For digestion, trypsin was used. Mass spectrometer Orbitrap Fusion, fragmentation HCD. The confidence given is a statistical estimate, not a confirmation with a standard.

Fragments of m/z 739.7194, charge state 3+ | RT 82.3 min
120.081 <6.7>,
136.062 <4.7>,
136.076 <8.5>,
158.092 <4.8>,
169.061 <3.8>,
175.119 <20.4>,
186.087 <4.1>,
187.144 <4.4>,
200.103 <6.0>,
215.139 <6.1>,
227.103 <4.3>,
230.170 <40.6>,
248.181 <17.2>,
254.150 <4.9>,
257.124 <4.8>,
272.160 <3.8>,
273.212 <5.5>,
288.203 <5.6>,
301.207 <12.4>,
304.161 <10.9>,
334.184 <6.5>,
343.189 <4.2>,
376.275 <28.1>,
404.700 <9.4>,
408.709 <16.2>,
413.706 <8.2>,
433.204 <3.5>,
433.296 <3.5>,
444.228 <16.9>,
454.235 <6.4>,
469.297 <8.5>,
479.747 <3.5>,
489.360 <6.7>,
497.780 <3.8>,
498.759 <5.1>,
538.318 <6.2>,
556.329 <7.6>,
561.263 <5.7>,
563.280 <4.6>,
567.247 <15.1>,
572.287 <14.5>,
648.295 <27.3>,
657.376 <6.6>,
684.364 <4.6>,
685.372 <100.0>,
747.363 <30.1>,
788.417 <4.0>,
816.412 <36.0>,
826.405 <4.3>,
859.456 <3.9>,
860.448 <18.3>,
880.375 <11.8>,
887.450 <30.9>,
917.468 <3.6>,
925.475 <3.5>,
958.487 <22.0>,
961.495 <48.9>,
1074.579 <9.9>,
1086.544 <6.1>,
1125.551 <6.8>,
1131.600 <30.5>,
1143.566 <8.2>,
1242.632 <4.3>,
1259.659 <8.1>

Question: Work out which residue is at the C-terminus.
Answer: R = arginine.

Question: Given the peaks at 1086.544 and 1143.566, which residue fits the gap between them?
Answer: With a residue mass of 57.021, glycine (G) matches the gap of 57.022.

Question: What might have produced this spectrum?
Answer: [TMT6plex]-APASEMAAQGITLVSQEER 99%

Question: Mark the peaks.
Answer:
158.092 → y1-NH3
175.119 → y1
186.087 → internal QG
187.144 → internal IT-CO
200.103 → internal AQ
215.139 → internal IT
230.170 → cleaved tag
254.150 → internal GIT-H2O
257.124 → internal AQG
272.160 → internal GIT
273.212 → a1
301.207 → b1
304.161 → y2
433.204 → y3
469.297 → b3
538.318 → b4-H2O
556.329 → b4
561.263 → y4
648.295 → y5
657.376 → a5
685.372 → b5
747.363 → y6
788.417 → a6
816.412 → b6
859.456 → a7
860.448 → y7
887.450 → b7
958.487 → b8
961.495 → y8
1074.579 → y9
1086.544 → b9
1125.551 → b10-H2O
1131.600 → y10
1143.566 → b10
1242.632 → y11-NH3
1259.659 → y11

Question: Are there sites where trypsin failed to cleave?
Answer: There are none.

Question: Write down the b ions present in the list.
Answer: b1, b3, b4, b5, b6, b7, b8, b9 and b10.

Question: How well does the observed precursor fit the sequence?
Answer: The calculated value is m/z 739.7176, and the resulting error is +2.4 ppm.

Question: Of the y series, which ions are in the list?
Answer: y1, y2, y3, y4, y5, y6, y7, y8, y9, y10 and y11.